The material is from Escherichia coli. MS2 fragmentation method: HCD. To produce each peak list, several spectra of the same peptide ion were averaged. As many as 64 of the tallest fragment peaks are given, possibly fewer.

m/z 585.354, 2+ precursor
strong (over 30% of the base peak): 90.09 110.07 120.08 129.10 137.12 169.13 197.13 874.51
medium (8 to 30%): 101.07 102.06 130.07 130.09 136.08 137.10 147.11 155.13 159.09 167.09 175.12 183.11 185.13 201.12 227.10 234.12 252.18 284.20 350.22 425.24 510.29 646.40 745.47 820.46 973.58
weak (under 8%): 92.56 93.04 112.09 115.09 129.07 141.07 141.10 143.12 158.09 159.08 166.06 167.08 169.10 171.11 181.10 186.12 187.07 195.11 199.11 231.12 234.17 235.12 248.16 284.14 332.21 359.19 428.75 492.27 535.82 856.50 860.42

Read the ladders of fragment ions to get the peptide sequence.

The precursor ion at m/z 585.354 carries charge 2+, so its neutral mass is 1168.693 Da.

Start at 19.018 (water plus a proton) and follow the y series from the C-terminus:
y1 185.13: +166.11 = R(+10.01)
y2 284.20: +99.07 = V
y4 510.29: +226.09 = maybe E + P; order not shown
y5 646.40: +136.11 = K(+8.01)
y6 745.47: +99.07 = V
y7 874.51: +129.04 = E
y8 973.58: +99.07 = V
The whole peptide (MH+) lies 196.12 above the last y ion, matching maybe P + V; order not shown

b ladder, starting at 1.007 for a proton, read from the N-terminus:
b2 197.13: +196.12 = maybe P + V; order not shown
b4 425.24: +228.11 = maybe D + L/I, or E + V, or M + P; order not shown

These steps get as far as {196.12}VEVK[+8.0142]{226.09}VR[+10.0083], leaving the gaps open.

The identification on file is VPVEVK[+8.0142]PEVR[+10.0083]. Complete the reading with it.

196.12 = VP (calculated 196.121)
226.09 = PE (calculated 226.095)
Its calculated mass is 1168.693 Da, and the precursor gives 1168.693.

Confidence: 0.99
Identified fragments:
  185.13 y1
  284.20 y2
  510.29 y4
  646.40 y5
  745.47 y6
  874.51 y7
  973.58 y8
  535.82 y9^2
  197.13 b2
  425.24 b4
  856.50 y7-H2O
  428.75 y7-H2O^2
  169.13 a2
  102.06 immonium E